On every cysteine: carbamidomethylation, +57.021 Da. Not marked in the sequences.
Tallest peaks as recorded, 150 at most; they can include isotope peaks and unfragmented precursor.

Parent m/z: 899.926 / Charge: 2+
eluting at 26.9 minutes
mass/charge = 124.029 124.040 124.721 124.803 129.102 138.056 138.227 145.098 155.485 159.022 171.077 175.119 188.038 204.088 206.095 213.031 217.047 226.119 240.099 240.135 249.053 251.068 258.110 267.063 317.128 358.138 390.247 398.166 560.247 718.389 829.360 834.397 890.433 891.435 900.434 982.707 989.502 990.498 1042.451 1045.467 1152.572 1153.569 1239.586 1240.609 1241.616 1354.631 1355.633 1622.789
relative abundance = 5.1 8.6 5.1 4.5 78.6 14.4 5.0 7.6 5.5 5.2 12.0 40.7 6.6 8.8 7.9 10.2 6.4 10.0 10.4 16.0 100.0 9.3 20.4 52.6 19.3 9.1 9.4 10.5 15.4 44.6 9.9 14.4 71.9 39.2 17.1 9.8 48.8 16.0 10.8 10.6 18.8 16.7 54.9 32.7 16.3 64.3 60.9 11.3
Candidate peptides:
1. MGQKDSYVGDEAQSKR	very strong, 99%
PTMs: none; Measured neutral mass: 1797.837 Da; Residues the ladder does not order: G2-Q3, G9-D10, E11-Q13, S14-K15
Ions assigned: 175.119 [y1]; 317.128 [b3]; 390.247 [y3]; 560.247 [b5]; 718.389 [y6]; 834.397 [y15^2]; 890.433 [y8]; 891.435 [y8 M+1]; 989.502 [y9]; 990.498 [y9 M+1]; 1152.572 [y10]; 1153.569 [y10 M+1]; 1239.586 [y11]; 1354.631 [y12]; 1355.633 [y12 M+1]

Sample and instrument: The biological source of the sample is Homo sapiens. Conditions of this sample: material: colon mucosa biopsy (sigmoid); clinical group: ulcerative colitis (non-inflamed tissue); method: nanoLC C18, Q Exactive Plus, positive DDA, label-free. Fragmentation type: HCD.